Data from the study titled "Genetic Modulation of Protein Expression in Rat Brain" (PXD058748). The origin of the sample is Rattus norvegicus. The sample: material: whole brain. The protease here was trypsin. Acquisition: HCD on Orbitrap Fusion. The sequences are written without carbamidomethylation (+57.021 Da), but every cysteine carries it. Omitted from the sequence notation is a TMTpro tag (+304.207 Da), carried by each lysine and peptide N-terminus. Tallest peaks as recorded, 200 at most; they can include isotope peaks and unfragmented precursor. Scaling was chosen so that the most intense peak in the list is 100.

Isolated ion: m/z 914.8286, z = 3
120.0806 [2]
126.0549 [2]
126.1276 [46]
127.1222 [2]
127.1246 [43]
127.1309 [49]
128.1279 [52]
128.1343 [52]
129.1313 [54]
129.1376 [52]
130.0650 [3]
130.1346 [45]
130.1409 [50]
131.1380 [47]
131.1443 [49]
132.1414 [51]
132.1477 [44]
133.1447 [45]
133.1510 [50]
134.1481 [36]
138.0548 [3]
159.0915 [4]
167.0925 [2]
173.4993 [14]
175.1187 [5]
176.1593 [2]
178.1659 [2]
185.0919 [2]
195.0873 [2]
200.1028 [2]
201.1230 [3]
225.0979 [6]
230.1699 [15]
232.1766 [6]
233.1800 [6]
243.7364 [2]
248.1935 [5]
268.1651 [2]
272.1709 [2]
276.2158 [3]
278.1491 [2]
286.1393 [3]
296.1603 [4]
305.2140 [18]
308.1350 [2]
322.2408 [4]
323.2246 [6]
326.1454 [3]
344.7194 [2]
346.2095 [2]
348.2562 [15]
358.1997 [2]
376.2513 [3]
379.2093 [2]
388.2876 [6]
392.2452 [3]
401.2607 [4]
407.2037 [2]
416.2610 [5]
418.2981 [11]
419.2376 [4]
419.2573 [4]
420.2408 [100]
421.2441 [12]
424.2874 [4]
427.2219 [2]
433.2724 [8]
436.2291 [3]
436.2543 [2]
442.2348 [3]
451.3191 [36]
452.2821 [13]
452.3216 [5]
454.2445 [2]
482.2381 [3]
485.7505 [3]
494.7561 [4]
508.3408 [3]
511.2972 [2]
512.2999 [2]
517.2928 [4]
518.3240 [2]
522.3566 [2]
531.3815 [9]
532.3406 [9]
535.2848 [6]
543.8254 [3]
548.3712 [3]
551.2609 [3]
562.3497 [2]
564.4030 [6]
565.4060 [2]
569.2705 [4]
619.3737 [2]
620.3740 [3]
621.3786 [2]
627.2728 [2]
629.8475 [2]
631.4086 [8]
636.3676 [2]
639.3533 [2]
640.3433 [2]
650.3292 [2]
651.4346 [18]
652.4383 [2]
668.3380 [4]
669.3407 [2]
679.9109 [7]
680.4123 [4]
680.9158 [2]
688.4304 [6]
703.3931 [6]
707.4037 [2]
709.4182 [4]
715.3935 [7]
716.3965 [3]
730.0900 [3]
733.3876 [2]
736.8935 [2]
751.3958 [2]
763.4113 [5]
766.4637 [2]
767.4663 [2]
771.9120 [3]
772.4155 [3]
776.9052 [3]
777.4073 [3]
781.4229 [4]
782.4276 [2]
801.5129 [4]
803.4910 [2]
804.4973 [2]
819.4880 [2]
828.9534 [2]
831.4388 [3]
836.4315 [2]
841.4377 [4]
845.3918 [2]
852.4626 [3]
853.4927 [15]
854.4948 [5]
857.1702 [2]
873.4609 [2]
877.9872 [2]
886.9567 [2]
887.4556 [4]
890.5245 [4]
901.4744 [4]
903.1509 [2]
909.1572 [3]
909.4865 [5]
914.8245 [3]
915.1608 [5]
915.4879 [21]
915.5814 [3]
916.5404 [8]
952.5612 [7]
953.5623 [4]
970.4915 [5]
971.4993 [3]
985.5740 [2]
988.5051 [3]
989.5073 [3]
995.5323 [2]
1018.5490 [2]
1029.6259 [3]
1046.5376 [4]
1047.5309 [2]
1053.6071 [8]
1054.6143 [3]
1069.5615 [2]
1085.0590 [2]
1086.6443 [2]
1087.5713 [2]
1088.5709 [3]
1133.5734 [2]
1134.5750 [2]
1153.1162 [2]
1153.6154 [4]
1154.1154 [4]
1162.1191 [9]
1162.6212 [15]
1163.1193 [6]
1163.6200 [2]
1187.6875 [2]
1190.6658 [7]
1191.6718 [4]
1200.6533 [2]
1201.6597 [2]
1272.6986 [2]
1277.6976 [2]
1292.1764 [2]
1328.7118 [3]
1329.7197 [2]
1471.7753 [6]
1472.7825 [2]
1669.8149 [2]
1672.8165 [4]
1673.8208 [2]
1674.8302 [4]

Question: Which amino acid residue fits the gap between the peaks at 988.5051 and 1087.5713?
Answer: The gap comes to 99.0662. The residue that fits is valine (V), residue mass 99.0684.

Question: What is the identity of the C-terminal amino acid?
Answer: Lysine, i.e. K.

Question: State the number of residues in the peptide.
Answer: It has 20 residues.

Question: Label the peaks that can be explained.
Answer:
  451.3191 y1 +K
  564.4030 y2 +I
  651.4346 y3 +S
  766.4637 y4 +D
  853.4927 y5 +S
  952.5612 y6 +V
  1053.6071 y7 +T
  1190.6658 y8 +H
  1277.6976 y9 +S
  639.3533 y9^2
  1471.7753 y11 +GH
  771.9120 y12^2 +A
  877.9872 y14^2 +VL
  1162.1191 y19^2
  420.2408 b1 +D
  517.2928 b2 +P
  715.3935 b4 +PT
  901.4744 b5 +W
  988.5051 b6 +S
  1087.5713 b7 +V
  1200.6533 b8 +L
  1328.7118 b10 +AG
  733.3876 b11^2 +H
  776.9052 b12^2 +S
  1153.1162 y19-H2O^2
  1153.6154 y19-NH3^2
  970.4915 b6-H2O
  1069.5615 b7-H2O
  836.4315 b13-H2O^2
  886.9567 b14-H2O^2
  392.2452 a1
  909.1572 parent-NH3^3
  914.8245 parent^3
  167.0925 internal GH-CO
  195.0873 internal GH
  201.1230 internal TV
  225.0979 internal HS
  278.1491 internal PPT-H2O
  296.1603 internal PPT
  308.1350 internal SHT-H2O
  326.1454 internal SHT
  379.2093 internal LAGH
  482.2381 internal PPTW
  569.2705 internal PPTWS
  668.3380 internal PPTWSV
  159.0915 Imm-W
  305.2140 whole tag
  126.1276 reporter ion
  127.1222 reporter ion
  127.1246 reporter ion
  127.1309 reporter ion
  128.1279 reporter ion
  128.1343 reporter ion
  129.1313 reporter ion
  129.1376 reporter ion
  130.1346 reporter ion
  130.1409 reporter ion
  131.1380 reporter ion
  131.1443 reporter ion
  132.1414 reporter ion
  132.1477 reporter ion
  133.1447 reporter ion
  133.1510 reporter ion
  134.1481 reporter ion
  421.2441 b1 iso1
  452.3216 y1 iso1
  565.4060 y2 iso1
  652.4383 y3 iso1
  669.3407 internal PPTWSV iso1
  716.3965 b4 iso1
  767.4663 y4 iso1
  772.4155 y12^2 iso1
  777.4073 b12^2 iso1
  854.4948 y5 iso1
  887.4556 b14-H2O^2 iso1
  909.4865 parent-NH3^3 iso1
  915.1608 parent^3 iso1
  953.5623 y6 iso1
  971.4993 b6-H2O iso1
  989.5073 b6 iso1
  1054.6143 y7 iso1
  1088.5709 b7 iso1
  1154.1154 y19-NH3^2 iso1
  1162.6212 y19^2 iso1
  1163.1193 y19^2 iso2
  1163.6200 y19^2 iso3
  1191.6718 y8 iso1
  1201.6597 b8 iso1
  1329.7197 b10 iso1
  1472.7825 y11 iso1

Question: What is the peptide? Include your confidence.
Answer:
#1 DPPTWSVLAGHSHTVSDSIK | high, 99%